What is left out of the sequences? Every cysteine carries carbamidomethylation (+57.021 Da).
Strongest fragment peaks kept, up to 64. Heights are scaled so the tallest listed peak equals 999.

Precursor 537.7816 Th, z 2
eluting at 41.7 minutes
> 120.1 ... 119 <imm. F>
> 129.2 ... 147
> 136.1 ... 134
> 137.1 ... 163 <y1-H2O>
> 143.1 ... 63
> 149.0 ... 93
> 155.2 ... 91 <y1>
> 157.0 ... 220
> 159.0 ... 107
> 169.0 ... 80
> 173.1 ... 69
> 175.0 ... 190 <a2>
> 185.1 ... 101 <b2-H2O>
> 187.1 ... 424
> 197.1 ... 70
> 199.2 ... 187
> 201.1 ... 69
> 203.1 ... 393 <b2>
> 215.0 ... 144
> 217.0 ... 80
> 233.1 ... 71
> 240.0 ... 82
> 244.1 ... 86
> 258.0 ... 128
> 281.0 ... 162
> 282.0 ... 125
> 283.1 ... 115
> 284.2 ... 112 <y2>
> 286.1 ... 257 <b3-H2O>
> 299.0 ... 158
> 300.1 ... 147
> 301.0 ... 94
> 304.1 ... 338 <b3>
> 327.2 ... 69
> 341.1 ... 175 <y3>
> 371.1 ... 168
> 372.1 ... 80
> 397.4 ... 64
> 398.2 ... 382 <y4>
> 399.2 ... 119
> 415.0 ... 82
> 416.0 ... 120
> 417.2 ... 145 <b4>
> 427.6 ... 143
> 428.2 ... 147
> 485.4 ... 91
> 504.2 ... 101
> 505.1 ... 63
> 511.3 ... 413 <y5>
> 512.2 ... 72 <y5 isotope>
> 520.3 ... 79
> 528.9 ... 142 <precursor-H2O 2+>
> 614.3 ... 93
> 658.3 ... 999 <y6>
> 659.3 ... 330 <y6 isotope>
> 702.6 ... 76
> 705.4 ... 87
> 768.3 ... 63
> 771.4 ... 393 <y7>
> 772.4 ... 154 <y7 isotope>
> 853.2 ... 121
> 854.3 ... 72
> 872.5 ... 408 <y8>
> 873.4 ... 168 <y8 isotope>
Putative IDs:
1) SDTLFLGGEK(+8.01) - 99%
PTMs: a heavy SILAC label on K10 | Calculated mass: 1073.5484 Da | Precursor mass error: +0.2 ppm | Bond coverage: 8 of 9 | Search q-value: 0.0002

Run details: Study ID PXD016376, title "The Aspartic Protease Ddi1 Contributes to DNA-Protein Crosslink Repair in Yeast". The sample is from Saccharomyces cerevisiae. Sample details: material: chromatin fraction. Digestion enzyme: trypsin. Instrument = Orbitrap Fusion; fragmentation = HCD. Low-resolution MS/MS; allow 0.5 m/z on fragment masses.